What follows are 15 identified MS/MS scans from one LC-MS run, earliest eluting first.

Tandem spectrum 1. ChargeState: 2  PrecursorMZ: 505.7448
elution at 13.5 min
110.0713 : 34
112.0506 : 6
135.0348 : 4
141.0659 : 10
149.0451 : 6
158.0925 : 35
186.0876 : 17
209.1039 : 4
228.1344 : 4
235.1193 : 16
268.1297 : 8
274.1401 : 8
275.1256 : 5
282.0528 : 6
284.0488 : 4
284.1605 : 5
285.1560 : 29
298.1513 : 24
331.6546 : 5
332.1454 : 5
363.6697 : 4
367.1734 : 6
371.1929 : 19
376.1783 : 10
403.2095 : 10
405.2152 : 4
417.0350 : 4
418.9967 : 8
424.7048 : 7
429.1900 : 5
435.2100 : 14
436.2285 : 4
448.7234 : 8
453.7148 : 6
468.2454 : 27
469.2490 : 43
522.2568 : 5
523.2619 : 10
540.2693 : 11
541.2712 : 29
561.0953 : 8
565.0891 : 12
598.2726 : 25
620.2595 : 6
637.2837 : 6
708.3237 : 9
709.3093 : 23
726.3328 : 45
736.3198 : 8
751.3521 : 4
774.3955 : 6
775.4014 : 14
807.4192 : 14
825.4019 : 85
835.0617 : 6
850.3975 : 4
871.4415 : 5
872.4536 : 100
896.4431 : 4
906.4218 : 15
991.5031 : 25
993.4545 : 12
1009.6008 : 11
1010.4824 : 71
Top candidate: NAVQYHHAA
Certainty: 99%
Modified residues: none; Formula: C44H63N15O13; Mass error: +2.0 ppm; Share of listed intensity explained: 44%; Backbone bonds with an ion: 7 of 8; Protein match: Purine nucleoside phosphorylase LACC1 (LACC1, Q8IV20); Species: Homo sapiens
What each peak is: 110.0713 = Imm-H | 158.0925 = a2 | 186.0876 = b2 | 268.1297 = b3-NH3 | 285.1560 = b3 | 298.1513 = y3 | 363.6697 = y6 2+ | 429.1900 = internal-QYH | 435.2100 = y4 | 448.7234 = y8 2+ | 598.2726 = y5 | 709.3093 = y6-NH3 | 726.3328 = y6 | 825.4019 = y7 | 850.3975 = b7 | 896.4431 = y8 | 1010.4824 = precursor
Another precursor seems to contribute: HPPAHPPPSA (2+), giving 235.1193 = b2 | 274.1401 = y3 | 371.1929 = y4 | 403.2095 = b4 | 468.2454 = y5 | 540.2693 = b5

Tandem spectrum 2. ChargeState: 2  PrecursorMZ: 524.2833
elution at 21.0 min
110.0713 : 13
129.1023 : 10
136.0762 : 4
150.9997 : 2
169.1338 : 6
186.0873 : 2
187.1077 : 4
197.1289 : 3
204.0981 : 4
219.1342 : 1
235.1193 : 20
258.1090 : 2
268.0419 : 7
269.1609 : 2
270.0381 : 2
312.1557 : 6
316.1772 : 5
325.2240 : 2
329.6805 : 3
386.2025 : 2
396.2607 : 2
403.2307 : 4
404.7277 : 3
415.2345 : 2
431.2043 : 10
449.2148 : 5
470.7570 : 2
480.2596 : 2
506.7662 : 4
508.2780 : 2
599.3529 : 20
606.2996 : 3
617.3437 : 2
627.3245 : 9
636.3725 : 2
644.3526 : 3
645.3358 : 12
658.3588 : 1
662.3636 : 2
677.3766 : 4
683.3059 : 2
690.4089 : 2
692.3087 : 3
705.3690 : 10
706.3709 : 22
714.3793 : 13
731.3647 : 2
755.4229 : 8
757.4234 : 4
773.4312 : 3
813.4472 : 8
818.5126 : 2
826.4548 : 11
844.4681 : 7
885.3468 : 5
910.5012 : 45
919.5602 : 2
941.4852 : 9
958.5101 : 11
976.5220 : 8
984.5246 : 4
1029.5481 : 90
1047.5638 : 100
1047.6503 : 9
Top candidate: HPVDPVKANA
Certainty: 99%
Modified residues: none; Formula: C46H74N14O14; Mass error: +1.1 ppm; Share of listed intensity explained: 59%; Backbone bonds with an ion: 8 of 9; Protein match: Splicing regulator ARVCF (ARVCF, O00192); Species: Homo sapiens
What each peak is: 110.0713 = Imm-H | 186.0873 = y2-H2O | 204.0981 = y2 | 235.1193 = b2 | 258.1090 = y3-NH3 | 312.1557 = internal-PVD | 316.1772 = b3-H2O | 325.2240 = internal-PVK | 386.2025 = y4-NH3 | 396.2607 = internal-PVKA | 403.2307 = y4 | 431.2043 = b4-H2O | 449.2148 = b4 | 470.7570 = b9-H2O 2+ | 508.2780 = internal-PVDPV | 599.3529 = y6 | 617.3437 = a6 | 627.3245 = b6-H2O | 636.3725 = internal-PVDPVK | 645.3358 = b6 | 714.3793 = y7 | 755.4229 = b7-H2O | 773.4312 = b7 | 813.4472 = y8 | 826.4548 = b8-H2O | 844.4681 = b8 | 910.5012 = y9 | 941.4852 = b9-NH3 | 958.5101 = b9 | 1047.5638 = precursor

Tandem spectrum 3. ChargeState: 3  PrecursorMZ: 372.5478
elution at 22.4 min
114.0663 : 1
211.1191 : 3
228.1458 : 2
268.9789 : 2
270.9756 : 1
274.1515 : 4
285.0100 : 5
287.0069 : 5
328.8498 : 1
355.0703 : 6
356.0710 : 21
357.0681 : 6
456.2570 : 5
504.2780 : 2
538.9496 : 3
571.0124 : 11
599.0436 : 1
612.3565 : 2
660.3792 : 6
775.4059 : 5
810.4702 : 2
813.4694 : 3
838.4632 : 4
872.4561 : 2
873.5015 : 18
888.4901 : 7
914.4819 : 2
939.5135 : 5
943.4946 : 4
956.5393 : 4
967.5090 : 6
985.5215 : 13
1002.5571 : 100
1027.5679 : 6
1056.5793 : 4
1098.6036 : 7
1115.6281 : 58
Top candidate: ARIDRSREL
Certainty: 90%
Modified residues: none; Formula: C45H82N18O15; Mass error: +0.8 ppm; Share of listed intensity explained: 31%; Backbone bonds with an ion: 4 of 8; Protein match: Rho guanine nucleotide exchange factor 2 (ARHGEF2, Q92974); Species: Homo sapiens
What each peak is: 211.1191 = b2-NH3 | 228.1458 = b2 | 456.2570 = b4 | 504.2780 = y4 | 612.3565 = b5 | 660.3792 = y5 | 775.4059 = y6 | 838.4632 = b7-NH3 | 888.4901 = y7 | 967.5090 = b8-NH3 | 1027.5679 = y8-NH3 | 1115.6281 = precursor

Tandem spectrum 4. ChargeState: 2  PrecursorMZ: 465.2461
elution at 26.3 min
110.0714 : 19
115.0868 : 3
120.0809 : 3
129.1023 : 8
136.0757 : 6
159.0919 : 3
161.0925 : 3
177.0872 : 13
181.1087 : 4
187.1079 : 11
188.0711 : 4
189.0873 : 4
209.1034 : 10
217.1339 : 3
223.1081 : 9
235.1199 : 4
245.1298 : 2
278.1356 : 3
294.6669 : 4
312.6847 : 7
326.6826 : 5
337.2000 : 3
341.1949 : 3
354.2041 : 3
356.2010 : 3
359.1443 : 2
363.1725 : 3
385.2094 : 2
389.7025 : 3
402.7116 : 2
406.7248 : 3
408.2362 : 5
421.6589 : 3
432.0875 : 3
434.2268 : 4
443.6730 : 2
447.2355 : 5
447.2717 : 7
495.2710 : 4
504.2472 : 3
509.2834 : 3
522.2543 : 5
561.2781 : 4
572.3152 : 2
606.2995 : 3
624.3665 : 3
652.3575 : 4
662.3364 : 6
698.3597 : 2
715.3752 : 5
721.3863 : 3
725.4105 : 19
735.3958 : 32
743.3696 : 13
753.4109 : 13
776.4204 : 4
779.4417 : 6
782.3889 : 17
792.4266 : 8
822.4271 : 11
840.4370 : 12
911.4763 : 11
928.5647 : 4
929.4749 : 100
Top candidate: HAKAPFTSA
Certainty: 99%
Modified residues: none; Formula: C42H64N12O12; Mass error: +1.1 ppm; Share of listed intensity explained: 37%; Backbone bonds with an ion: 7 of 8; Protein match: Brefeldin A-inhibited guanine nucleotide-exchange protein 2 (ARFGEF2, Q9Y6D5); Species: Homo sapiens
What each peak is: 110.0714 = Imm-H | 120.0809 = Imm-F | 177.0872 = y2 | 181.1087 = a2 | 209.1034 = b2 | 278.1356 = y3 | 326.6826 = b6 2+ | 337.2000 = b3 | 408.2362 = b4 | 504.2472 = y5-H2O | 522.2543 = y5 | 624.3665 = a6 | 652.3575 = b6 | 721.3863 = y7 | 725.4105 = a7 | 735.3958 = b7-H2O | 753.4109 = b7 | 792.4266 = y8 | 822.4271 = b8-H2O | 840.4370 = b8

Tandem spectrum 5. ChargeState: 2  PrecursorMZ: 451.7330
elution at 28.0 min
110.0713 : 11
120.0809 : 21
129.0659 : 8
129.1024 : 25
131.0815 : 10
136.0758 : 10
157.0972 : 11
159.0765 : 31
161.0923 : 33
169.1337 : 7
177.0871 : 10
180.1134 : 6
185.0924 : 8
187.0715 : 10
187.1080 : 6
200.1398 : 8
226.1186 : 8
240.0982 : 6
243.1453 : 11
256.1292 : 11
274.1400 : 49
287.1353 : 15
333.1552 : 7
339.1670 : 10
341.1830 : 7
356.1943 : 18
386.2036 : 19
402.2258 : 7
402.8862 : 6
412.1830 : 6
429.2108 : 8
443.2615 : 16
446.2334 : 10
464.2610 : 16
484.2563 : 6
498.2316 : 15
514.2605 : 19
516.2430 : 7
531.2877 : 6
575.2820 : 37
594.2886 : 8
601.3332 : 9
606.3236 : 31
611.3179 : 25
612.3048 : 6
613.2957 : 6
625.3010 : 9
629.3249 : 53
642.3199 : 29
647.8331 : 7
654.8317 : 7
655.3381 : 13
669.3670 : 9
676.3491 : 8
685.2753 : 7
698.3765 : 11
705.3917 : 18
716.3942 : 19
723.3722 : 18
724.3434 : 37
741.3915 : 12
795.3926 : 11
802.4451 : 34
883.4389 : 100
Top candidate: DANKSLPSA
Certainty: 99%
Modified residues: none; Formula: C37H63N11O15; Mass error: +1.0 ppm; Share of listed intensity explained: 28%; Backbone bonds with an ion: 5 of 8; Protein match: Zinc finger protein 608 (ZNF608, Q9ULD9); Species: Homo sapiens
What each peak is: 159.0765 = a2 | 177.0871 = y2 | 187.0715 = b2 | 256.1292 = y3-H2O | 274.1400 = y3 | 412.1830 = b4-NH3 | 429.2108 = b4 | 443.2615 = internal-NKSL | 498.2316 = b5-H2O | 516.2430 = b5 | 601.3332 = a6 | 611.3179 = b6-H2O | 612.3048 = b6-NH3 | 629.3249 = b6 | 716.3942 = y7 | 795.3926 = b8-H2O

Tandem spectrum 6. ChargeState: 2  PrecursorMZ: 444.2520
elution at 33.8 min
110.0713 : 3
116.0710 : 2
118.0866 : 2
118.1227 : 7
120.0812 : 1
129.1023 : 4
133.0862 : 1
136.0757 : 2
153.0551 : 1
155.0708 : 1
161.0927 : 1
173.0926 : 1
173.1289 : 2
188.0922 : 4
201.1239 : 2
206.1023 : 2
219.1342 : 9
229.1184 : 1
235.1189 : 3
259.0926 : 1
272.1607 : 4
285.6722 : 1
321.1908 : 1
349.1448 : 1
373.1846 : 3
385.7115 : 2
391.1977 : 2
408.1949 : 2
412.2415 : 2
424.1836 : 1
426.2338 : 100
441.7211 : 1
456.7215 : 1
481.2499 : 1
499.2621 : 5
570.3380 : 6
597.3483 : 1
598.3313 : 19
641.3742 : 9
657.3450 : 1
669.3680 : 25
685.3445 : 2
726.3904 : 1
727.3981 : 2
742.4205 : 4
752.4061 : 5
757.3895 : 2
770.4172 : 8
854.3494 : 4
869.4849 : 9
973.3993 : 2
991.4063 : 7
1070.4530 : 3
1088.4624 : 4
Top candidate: SRAPSVATV
Certainty: 99%
Modified residues: none; Formula: C37H66N12O13; Mass error: +2.5 ppm; Share of listed intensity explained: 34%; Backbone bonds with an ion: 4 of 8; Protein match: Filamin-B (FLNB, O75369); Species: Homo sapiens
What each peak is: 118.0866 = y1 | 201.1239 = y2-H2O | 219.1342 = y2 | 272.1607 = y3-H2O | 385.7115 = b8 2+ | 481.2499 = b5-H2O | 499.2621 = b5 | 570.3380 = a6 | 598.3313 = b6 | 641.3742 = a7 | 669.3680 = b7 | 742.4205 = a8 | 752.4061 = b8-H2O | 770.4172 = b8

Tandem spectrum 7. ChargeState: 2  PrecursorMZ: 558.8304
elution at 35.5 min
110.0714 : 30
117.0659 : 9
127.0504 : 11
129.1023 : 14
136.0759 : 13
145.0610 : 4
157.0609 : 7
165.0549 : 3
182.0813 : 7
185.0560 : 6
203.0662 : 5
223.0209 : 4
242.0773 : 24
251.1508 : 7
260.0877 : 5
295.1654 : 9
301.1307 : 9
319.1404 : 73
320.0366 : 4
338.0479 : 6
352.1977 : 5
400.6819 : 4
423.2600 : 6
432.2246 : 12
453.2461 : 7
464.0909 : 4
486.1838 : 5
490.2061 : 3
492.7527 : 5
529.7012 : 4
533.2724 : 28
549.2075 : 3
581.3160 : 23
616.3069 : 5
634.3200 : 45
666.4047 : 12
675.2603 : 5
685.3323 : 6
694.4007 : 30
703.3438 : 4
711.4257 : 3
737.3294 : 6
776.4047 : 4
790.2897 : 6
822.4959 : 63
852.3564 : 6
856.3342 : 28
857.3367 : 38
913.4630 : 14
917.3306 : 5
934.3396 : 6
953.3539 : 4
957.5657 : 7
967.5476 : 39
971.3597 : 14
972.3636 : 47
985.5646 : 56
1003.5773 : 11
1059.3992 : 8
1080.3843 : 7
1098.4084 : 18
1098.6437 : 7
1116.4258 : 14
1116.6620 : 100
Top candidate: IRSSHIKYI
Certainty: 95%
Modified residues: none; Formula: C51H85N15O13; Mass error: +1.0 ppm; Share of listed intensity explained: 41%; Backbone bonds with an ion: 5 of 8; Protein match: Acyl-protein thioesterase 1 (LYPLA1, O75608); Species: Homo sapiens
What each peak is: 110.0714 = Imm-H | 136.0759 = Imm-Y | 295.1654 = y2 | 423.2600 = y3 | 581.3160 = b5 | 666.4047 = a6 | 694.4007 = b6 | 822.4959 = b7 | 957.5657 = a8 | 967.5476 = b8-H2O | 985.5646 = b8 | 1003.5773 = y8 | 1116.6620 = precursor

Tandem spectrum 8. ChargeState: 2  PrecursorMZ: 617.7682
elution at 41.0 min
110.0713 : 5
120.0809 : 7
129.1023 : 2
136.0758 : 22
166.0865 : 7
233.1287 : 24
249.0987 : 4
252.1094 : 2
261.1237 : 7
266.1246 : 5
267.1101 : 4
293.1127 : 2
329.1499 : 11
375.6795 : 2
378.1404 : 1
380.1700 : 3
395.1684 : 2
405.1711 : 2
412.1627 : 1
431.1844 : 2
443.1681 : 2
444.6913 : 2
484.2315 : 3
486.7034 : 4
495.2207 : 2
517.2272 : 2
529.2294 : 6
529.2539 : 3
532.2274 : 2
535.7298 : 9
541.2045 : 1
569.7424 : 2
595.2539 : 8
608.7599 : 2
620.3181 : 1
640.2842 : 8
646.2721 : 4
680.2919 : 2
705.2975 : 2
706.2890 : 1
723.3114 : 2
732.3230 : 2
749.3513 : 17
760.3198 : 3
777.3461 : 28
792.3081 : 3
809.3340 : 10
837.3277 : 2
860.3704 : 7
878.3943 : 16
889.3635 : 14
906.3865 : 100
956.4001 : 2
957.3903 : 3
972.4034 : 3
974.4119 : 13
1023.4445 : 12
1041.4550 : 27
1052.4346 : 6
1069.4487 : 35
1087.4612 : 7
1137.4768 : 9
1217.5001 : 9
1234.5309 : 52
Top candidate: PYNHQHEYF
Certainty: 99%
Modified residues: none; Formula: C58H71N15O16; Mass error: +1.2 ppm; Share of listed intensity explained: 82%; Backbone bonds with an ion: 8 of 8; Protein match: Acyl-CoA 6-desaturase (FADS2, O95864); Species: Homo sapiens
What each peak is: 110.0713 = Imm-H | 120.0809 = Imm-F | 136.0758 = Imm-Y | 166.0865 = y1 | 233.1287 = a2 | 249.0987 = internal-HE-H2O | 252.1094 = internal-NH | 261.1237 = b2 | 266.1246 = internal-HQ | 267.1101 = internal-HE | 293.1127 = internal-EY | 329.1499 = y2 | 380.1700 = b6-H2O 2+ | 395.1684 = internal-QHE | 444.6913 = b7-H2O 2+ | 517.2272 = internal-NHQH | 532.2274 = internal-HQHE | 595.2539 = y4 | 608.7599 = precursor-H2O 2+ | 640.2842 = b5 | 705.2975 = y5-H2O | 706.2890 = y5-NH3 | 723.3114 = y5 | 749.3513 = a6 | 760.3198 = b6-NH3 | 777.3461 = b6 | 860.3704 = y6 | 878.3943 = a7 | 889.3635 = b7-NH3 | 906.3865 = b7 | 956.4001 = y7-H2O | 957.3903 = y7-NH3 | 974.4119 = y7 | 1041.4550 = a8 | 1069.4487 = b8 | 1137.4768 = y8 | 1234.5309 = precursor

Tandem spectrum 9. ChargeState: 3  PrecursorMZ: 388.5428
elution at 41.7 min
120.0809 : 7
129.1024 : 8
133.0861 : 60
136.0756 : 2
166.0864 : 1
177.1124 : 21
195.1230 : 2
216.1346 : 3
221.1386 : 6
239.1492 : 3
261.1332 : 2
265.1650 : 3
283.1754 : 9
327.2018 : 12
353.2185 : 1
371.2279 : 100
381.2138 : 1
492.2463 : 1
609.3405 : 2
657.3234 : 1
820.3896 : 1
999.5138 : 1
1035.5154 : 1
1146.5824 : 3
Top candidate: KSKYFESKF
Certainty: 90%
Modified residues: none; Formula: C56H82N12O15; Mass error: +3.7 ppm; Share of listed intensity explained: 12%; Backbone bonds with an ion: 6 of 8; Protein match: CD48 antigen (CD48, P09326); Species: Homo sapiens
What each peak is: 120.0809 = Imm-F | 136.0756 = Imm-Y | 166.0864 = y1 | 216.1346 = b2 | 327.2018 = b3-NH3 | 381.2138 = y3 | 492.2463 = y4-H2O | 657.3234 = y5 | 820.3896 = y6 | 1035.5154 = y8

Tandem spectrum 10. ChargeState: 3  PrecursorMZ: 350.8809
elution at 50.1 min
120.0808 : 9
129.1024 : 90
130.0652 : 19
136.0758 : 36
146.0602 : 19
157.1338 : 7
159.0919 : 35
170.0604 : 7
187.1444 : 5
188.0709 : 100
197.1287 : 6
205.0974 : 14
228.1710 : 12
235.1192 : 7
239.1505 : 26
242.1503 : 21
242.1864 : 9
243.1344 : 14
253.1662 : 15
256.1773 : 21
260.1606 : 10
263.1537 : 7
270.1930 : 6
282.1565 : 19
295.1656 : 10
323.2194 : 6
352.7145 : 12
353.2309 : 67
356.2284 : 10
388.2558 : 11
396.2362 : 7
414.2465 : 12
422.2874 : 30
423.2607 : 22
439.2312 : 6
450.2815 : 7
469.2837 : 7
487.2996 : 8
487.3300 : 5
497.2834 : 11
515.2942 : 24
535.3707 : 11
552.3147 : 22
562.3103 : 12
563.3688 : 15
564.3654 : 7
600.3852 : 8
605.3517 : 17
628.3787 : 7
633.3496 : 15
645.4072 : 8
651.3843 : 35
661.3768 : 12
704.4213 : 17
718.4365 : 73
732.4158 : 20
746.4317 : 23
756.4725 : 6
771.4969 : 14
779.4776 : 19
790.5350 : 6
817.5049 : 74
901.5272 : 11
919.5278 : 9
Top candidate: IRGSTIKYL
Certainty: 99%
Modified residues: none; Formula: C48H83N13O13; Mass error: -2.3 ppm; Share of listed intensity explained: 16%; Backbone bonds with an ion: 5 of 8; Protein match: U6 snRNA-associated Sm-like protein LSm4 (LSM4, Q9Y4Z0); Species: Homo sapiens
What each peak is: 136.0758 = Imm-Y | 253.1662 = b2-NH3 | 260.1606 = y4-NH3 2+ | 270.1930 = b2 | 295.1656 = y2 | 396.2362 = b4-H2O | 414.2465 = b4 | 423.2607 = y3 | 487.2996 = a5 | 497.2834 = b5-H2O | 515.2942 = b5 | 600.3852 = a6 | 628.3787 = b6 | 756.4725 = b7 | 901.5272 = b8-H2O
Another precursor seems to contribute: GTLKVLRTY (3+), giving 439.2312 = y3 | 552.3147 = y4 | 651.3843 = y5 | 779.4776 = y6

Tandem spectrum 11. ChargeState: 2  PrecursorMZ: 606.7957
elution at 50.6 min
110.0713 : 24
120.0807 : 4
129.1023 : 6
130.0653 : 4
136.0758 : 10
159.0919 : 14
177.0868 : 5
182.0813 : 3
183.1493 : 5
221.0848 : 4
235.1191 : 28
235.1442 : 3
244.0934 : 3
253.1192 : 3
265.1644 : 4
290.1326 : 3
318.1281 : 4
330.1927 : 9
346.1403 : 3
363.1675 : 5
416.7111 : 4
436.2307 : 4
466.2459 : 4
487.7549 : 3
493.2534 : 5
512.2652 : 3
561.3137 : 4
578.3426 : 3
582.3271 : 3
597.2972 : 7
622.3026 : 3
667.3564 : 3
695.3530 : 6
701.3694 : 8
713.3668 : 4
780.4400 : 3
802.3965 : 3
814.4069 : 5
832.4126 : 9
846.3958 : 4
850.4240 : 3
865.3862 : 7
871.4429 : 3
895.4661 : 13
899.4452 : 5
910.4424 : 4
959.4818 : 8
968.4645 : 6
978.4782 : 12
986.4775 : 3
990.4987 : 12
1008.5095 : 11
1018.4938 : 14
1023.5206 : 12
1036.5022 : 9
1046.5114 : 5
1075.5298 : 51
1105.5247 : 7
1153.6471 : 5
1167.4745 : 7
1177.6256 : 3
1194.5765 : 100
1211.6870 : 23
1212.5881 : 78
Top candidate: HPLNEKMWSA
Certainty: 99%
Modified residues: none; Formula: C54H81N15O15S; Mass error: +0.9 ppm; Share of listed intensity explained: 49%; Backbone bonds with an ion: 6 of 9; Protein match: DmX-like protein 1 (DMXL1, Q9Y485); Species: Homo sapiens
What each peak is: 110.0713 = Imm-H | 159.0919 = Imm-W | 177.0868 = y2 | 235.1191 = b2 | 330.1927 = b3-H2O | 363.1675 = y3 | 416.7111 = b7-H2O 2+ | 582.3271 = internal-PLNEK | 622.3026 = y5 | 701.3694 = b6-H2O | 713.3668 = internal-PLNEKM | 832.4126 = b7-H2O | 850.4240 = b7 | 865.3862 = y7 | 978.4782 = y8 | 1008.5095 = a8 | 1018.4938 = b8-H2O | 1036.5022 = b8 | 1075.5298 = y9 | 1105.5247 = b9-H2O | 1212.5881 = precursor

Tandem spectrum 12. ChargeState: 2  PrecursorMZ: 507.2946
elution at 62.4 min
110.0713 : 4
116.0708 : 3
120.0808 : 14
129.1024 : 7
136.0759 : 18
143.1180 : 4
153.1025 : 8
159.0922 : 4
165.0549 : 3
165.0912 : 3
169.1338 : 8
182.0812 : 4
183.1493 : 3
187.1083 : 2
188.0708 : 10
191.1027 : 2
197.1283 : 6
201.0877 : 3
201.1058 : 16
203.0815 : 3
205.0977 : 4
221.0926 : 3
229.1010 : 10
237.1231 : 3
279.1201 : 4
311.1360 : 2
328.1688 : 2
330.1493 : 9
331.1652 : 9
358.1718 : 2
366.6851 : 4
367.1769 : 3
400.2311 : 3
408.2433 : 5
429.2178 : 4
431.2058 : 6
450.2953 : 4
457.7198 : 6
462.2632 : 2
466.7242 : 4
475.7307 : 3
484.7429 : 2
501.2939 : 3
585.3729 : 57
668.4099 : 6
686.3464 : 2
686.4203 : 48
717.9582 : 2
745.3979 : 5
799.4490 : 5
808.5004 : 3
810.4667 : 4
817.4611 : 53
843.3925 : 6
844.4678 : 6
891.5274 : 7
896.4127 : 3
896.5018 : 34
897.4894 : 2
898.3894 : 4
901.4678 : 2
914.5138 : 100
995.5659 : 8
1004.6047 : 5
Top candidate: VPMTPLRTV
Certainty: 99%
Modified residues: none; Formula: C45H80N12O12S; Mass error: +0.7 ppm; Share of listed intensity explained: 62%; Backbone bonds with an ion: 5 of 8; Protein match: BRCA2 and CDKN1A-interacting protein (BCCIP, Q9P287); Species: Homo sapiens
What each peak is: 169.1338 = a2 | 197.1283 = b2 | 201.1058 = internal-PM-CO | 229.1010 = internal-PM | 328.1688 = b3 | 330.1493 = internal-PMT | 400.2311 = y7-H2O 2+ | 429.2178 = b4 | 585.3729 = y5 | 668.4099 = y6-H2O | 686.4203 = y6 | 799.4490 = y7-H2O | 817.4611 = y7 | 896.5018 = b8 | 897.4894 = y8-NH3 | 914.5138 = y8

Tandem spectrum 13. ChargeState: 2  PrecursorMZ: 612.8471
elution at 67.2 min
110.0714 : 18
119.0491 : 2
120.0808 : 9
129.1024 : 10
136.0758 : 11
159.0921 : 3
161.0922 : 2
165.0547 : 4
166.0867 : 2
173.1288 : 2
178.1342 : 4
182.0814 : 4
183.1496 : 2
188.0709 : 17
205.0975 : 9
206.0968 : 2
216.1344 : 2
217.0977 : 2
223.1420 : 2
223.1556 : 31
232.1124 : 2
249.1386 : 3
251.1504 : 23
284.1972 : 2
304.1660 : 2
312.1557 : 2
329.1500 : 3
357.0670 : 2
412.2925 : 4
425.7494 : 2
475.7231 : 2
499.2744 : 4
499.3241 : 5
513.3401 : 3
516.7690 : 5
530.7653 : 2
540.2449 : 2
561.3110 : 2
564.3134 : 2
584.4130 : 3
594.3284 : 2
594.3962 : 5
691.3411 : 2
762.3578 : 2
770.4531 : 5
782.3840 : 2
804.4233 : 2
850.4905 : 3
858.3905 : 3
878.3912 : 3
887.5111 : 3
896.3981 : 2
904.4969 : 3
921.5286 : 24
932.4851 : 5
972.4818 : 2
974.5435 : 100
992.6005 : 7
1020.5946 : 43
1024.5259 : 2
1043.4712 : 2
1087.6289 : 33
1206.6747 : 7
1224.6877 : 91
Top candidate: HISSVRAVAVW
Certainty: 99%
Modified residues: none; Formula: C56H89N17O14; Mass error: +1.8 ppm; Share of listed intensity explained: 70%; Backbone bonds with an ion: 6 of 10; Protein match: tRNA (34-2'-O)-methyltransferase regulator WDR6 (WDR6, Q9NNW5); Species: Homo sapiens
What each peak is: 110.0714 = Imm-H | 159.0921 = Imm-W | 205.0975 = y1 | 223.1556 = a2 | 251.1504 = b2 | 304.1660 = y2 | 425.7494 = b8 2+ | 850.4905 = b8 | 887.5111 = y8 | 904.4969 = b9-NH3 | 921.5286 = b9 | 974.5435 = y9 | 992.6005 = a10 | 1020.5946 = b10 | 1087.6289 = y10 | 1224.6877 = precursor

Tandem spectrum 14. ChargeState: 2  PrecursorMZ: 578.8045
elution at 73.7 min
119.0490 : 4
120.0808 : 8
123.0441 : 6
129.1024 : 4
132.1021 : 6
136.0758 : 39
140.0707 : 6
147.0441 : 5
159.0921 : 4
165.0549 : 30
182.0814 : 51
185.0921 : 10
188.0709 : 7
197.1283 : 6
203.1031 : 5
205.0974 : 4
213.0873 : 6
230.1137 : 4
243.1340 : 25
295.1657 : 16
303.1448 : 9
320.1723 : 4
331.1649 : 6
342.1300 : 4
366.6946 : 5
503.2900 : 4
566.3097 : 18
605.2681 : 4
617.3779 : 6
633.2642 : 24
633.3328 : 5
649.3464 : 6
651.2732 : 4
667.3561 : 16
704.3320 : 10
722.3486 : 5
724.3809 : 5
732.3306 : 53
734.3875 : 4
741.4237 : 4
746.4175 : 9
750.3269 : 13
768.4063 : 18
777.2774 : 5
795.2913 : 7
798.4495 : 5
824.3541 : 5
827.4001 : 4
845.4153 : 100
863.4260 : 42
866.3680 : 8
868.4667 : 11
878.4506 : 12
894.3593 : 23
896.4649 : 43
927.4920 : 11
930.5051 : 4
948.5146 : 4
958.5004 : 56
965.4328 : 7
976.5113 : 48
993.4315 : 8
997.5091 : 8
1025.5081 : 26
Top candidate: YRVFTTQEL
Certainty: 99%
Modified residues: none; Formula: C53H81N13O16; Mass error: +1.7 ppm; Share of listed intensity explained: 32%; Backbone bonds with an ion: 6 of 8; Protein match: Activator of 90 kDa heat shock protein ATPase homolog 1 (AHSA1, O95433); Species: Homo sapiens
What each peak is: 120.0808 = Imm-F | 132.1021 = y1 | 136.0758 = Imm-Y | 243.1340 = y2-H2O | 303.1448 = b2-NH3 | 320.1723 = b2 | 566.3097 = b4 | 649.3464 = b5-H2O | 667.3561 = b5 | 768.4063 = b6 | 868.4667 = a7 | 878.4506 = b7-H2O | 896.4649 = b7 | 976.5113 = y8-NH3 | 997.5091 = a8 | 1025.5081 = b8
Another precursor seems to contribute: ETEGPHVLLY (2+), giving 182.0814 = y1 | 295.1657 = y2 | 651.2732 = b6 | 798.4495 = y7 | 863.4260 = b8 | 927.4920 = y8

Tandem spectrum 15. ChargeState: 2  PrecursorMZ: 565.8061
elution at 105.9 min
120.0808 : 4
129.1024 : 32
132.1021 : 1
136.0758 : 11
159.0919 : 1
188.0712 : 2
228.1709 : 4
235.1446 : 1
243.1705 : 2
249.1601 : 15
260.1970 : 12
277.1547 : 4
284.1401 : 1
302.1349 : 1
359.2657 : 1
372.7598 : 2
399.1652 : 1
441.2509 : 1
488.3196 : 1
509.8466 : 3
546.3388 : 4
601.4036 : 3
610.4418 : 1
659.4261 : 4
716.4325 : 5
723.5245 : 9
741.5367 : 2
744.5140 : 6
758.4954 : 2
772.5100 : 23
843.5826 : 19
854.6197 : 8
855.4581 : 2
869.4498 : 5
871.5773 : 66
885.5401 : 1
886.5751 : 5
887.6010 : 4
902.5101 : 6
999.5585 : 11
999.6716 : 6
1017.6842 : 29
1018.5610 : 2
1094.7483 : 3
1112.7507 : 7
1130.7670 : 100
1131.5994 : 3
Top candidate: MPWDIVIRT
Certainty: 90%
Modified residues: none; Formula: C52H83N13O13S; Mass error: +2.0 ppm; Share of listed intensity explained: 6%; Backbone bonds with an ion: 5 of 8; Protein match: Nonsense-mediated mRNA decay factor SMG8 (SMG8, Q8ND04); Species: Homo sapiens
What each peak is: 159.0919 = Imm-W | 488.3196 = y4 | 601.4036 = y5 | 716.4325 = y6 | 902.5101 = y7 | 999.5585 = y8
Another precursor seems to contribute: IYLRLLVKL (2+), giving 132.1021 = y1 | 260.1970 = y2 | 277.1547 = b2 | 359.2657 = y3 | 546.3388 = b4 | 659.4261 = b5 | 741.5367 = y6 | 772.5100 = b6 | 854.6197 = y7 | 871.5773 = b7 | 999.6716 = b8 | 1017.6842 = y8

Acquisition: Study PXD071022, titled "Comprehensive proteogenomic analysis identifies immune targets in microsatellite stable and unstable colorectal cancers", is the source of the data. The sample originates from Homo sapiens. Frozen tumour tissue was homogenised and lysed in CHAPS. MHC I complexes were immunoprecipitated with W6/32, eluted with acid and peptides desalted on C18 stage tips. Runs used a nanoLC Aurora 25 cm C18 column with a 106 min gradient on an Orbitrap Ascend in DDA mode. The sample: material: primary tumor tissue (colon); clinical group: colorectal adenocarcinoma; extract: HLA class I peptides (W6/32 immunoprecipitation). Measurement was carried out with no protease digestion. Measurements were performed with Orbitrap Ascend as the instrument.